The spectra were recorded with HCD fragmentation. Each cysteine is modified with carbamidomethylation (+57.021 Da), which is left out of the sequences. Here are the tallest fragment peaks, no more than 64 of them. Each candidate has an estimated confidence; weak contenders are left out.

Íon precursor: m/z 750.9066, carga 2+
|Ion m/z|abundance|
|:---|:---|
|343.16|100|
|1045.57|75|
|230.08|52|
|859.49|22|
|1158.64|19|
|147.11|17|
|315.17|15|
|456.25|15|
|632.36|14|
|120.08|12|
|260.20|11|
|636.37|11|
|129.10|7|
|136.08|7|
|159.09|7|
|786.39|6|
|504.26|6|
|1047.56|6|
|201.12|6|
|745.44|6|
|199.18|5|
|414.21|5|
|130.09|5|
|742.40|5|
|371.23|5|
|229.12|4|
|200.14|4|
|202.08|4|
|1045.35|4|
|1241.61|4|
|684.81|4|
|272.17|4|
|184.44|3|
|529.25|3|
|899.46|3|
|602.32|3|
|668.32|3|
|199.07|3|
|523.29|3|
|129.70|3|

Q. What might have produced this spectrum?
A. NDLIWNIKDELK (near certain, 99%)

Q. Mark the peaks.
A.
147.11 y1
260.20 y2
504.26 y4
632.36 y5
745.44 y6
859.49 y7
1045.57 y8
523.29 y8 2+
1158.64 y9
636.37 y10 2+
230.08 b2
343.16 b3
456.25 b4
1241.61 b10
129.10 y1-H2O
130.09 y1-NH3
371.23 y3-H2O
202.08 a2
315.17 a3
742.40 prec-NH3 2+
201.12 int DL-CO
229.12 int DL
414.21 int IWN
159.09 imm(W)

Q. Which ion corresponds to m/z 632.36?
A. The signal at m/z 632.36 corresponds to y5, namely the last 5 residues (KDELK), charge 1+.

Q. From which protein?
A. Poly [ADP-ribose] polymerase 1 (PARP1, P09874), residues 242 to 253.

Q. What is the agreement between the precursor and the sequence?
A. Using the theoretical m/z of 750.9065, one obtains an error of +0.2 ppm.

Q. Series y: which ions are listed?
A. y1, y2, y4, y5, y6, y7, y8, y9 and y10.